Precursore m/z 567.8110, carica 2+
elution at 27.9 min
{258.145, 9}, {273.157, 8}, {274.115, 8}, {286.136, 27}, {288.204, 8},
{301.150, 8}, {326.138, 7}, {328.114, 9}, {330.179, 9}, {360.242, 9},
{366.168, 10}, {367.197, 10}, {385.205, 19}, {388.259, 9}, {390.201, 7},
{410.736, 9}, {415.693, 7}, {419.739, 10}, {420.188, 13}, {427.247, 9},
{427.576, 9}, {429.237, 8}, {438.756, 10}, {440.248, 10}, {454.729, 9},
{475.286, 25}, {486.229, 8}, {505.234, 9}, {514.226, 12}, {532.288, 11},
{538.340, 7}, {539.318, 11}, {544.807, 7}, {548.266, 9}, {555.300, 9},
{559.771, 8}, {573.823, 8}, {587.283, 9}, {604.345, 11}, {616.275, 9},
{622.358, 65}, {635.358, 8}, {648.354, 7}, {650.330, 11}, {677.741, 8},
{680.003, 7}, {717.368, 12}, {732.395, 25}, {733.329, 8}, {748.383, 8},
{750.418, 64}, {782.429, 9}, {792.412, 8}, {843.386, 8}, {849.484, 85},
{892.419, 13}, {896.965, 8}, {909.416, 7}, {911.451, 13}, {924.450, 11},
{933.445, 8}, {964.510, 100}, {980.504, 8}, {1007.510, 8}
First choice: [+57.0215]-LDVQFSGLAK (strong)
Modified residues: carbamidomethylation on the N-terminus | Molecular formula: C51H83N13O16 | Monoisotopic mass: 1133.6081 Da | Matched intensity: 50% | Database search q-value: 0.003 | Observed mass: 1133.607 Da
Marked peaks: y9 (964.51) | y8 (849.48) | y6 (622.36) | y7 (750.42) | b2 (286.14) | y7-H2O (732.40) | y5 (475.29) | b3 (385.21) | QFSG internal (420.19) | y6-H2O (604.35) | b3-H2O (367.20) | y4 (388.26) | a2 (258.15)

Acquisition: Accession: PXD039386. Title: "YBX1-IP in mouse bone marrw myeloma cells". Taxon: Mus musculus. Sample details: material: bone marrow myeloma cells; treatment: immunoprecipitation with anti-YBX1 antibody; extract: YBX1 immunoprecipitate, in-gel trypsin digest. Protein cleavage by trypsin. MS instrument: Q Exactive HF | fragmentation: CID.